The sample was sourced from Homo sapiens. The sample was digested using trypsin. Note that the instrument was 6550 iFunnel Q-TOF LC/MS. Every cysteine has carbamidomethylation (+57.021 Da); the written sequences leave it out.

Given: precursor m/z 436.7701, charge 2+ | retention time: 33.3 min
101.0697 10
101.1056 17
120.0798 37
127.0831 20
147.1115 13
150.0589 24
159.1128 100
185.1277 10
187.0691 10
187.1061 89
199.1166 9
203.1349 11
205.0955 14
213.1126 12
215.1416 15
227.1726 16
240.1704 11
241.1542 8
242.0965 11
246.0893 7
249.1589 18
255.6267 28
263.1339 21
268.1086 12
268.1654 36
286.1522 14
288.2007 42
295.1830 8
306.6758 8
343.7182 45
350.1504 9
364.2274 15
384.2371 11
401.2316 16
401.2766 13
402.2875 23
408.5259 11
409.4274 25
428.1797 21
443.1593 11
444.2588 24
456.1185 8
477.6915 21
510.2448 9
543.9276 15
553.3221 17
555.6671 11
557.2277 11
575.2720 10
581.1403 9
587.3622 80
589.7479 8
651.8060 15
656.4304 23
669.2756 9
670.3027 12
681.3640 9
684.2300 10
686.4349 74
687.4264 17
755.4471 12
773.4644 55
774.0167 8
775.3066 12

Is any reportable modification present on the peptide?
None to report.

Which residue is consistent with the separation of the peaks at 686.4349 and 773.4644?
A difference of 87.0295 is observed; it matches serine (S), residue mass 87.0320.

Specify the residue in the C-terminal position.
That is arginine (R).

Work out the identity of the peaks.
  159.1128 a2
  187.1061 b2
  227.1726 int LL
  268.1654 b3-H2O
  286.1522 int VW
  288.2007 y2
  343.7182 y5^2
  587.3622 y4
  686.4349 y5
  755.4471 y6-H2O
  773.4644 y6

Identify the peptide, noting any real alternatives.
VSVWLLR
Conf.: very strong

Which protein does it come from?
UDP-glucuronosyltransferase 1A6 (UGT1A6, P19224), residues 250 to 256.

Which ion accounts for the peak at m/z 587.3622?
The ion y4 gives the peak at m/z 587.3622; it corresponds to the last 4 residues (WLLR), charge 1+.

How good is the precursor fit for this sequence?
Using the theoretical m/z of 436.7713, one obtains an error of -2.7 ppm.

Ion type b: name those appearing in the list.
b2.